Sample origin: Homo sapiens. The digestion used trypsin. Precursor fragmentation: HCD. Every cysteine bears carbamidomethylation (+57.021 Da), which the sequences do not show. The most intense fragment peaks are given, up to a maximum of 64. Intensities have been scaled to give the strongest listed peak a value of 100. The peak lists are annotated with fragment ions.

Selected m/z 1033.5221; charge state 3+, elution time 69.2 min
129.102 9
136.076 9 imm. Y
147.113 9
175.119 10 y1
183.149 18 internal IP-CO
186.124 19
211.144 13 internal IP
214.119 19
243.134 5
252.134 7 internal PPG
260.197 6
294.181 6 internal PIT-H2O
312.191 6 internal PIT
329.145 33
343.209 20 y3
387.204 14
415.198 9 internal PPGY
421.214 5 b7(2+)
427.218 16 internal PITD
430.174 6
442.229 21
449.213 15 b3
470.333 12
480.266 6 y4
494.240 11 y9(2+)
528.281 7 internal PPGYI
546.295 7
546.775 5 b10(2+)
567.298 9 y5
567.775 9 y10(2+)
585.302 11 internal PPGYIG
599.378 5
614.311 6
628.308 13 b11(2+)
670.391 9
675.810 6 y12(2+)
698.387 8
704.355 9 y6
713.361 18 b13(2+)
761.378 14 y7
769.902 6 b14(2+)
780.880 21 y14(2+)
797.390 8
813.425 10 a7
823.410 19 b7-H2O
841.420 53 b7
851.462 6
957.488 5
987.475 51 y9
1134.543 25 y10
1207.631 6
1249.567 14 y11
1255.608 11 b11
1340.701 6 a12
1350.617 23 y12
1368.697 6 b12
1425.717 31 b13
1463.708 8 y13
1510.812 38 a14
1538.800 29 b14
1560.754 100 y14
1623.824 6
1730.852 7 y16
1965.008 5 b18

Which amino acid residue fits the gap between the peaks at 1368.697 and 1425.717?
Here the gap is 57.020, a match for glycine (G) with its residue mass of 57.021.

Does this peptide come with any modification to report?
None to report.

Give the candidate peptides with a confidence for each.
1) YREPPPTPPGYIGIPITDFPEGHSHPAR | 0.99

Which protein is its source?
Rap guanine nucleotide exchange factor 2 (RAPGEF2, Q9Y4G8), residues 1396 to 1423.

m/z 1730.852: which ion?
The signal at m/z 1730.852 corresponds to y16, namely the last 16 residues (GIPITDFPEGHSHPAR), charge 1+.

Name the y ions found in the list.
y1, y3, y4, y5, y6, y7, y9, y10, y11, y12, y13, y14 and y16.

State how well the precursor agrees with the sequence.
Taking 1033.5209 as the calculated m/z, the error equals +1.1 ppm.